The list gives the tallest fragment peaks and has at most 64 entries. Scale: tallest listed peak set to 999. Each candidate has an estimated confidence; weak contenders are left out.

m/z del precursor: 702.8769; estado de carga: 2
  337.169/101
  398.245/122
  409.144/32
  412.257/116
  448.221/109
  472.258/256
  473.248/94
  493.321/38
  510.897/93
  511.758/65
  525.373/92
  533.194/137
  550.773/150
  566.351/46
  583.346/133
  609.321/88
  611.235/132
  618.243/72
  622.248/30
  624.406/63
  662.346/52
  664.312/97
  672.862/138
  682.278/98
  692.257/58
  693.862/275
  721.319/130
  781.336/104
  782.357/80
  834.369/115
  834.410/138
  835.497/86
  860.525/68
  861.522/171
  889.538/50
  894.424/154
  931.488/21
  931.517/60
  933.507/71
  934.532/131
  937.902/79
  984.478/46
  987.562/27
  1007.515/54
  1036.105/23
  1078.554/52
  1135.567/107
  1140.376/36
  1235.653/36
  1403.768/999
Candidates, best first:
- AVVGALLVADPEAR with an aluminium ion in place of three protons (+23.958 Da); the site is not settled, 90%
Protein match: NADH dehydrogenase [ubiquinone] 1 alpha subcomplex assembly factor 3 (CHLRE_12g496800v5, A0A2K3D3H9)
Organism: Chlamydomonas reinhardtii
Neutral mass: 1403.739 Da
Assignments: y4 (472.26) | y5 (611.24) | y6 (682.28) | y7 (781.34) | y8 (894.42) | y9 (1007.52) | y10 (1078.55) | y11 (1135.57) | b5 (398.25) | b7 (624.41) | b10 (933.51) | y12-NH3++ (609.32) | b6-H2O (493.32) | p-H2O++ (693.86)

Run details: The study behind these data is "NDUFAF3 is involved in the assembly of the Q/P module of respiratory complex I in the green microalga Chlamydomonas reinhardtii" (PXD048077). Taxonomy: Chlamydomonas reinhardtii. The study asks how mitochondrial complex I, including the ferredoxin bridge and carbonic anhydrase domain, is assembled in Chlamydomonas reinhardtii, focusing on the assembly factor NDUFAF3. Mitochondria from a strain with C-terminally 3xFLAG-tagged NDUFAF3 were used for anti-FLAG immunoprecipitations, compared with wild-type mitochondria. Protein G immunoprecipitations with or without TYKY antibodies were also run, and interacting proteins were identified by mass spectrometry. Conditions of this sample: material: purified mitochondria; extract: immunoprecipitation eluate. Peptides were produced with trypsin as the protease. MS instrument: Q Exactive.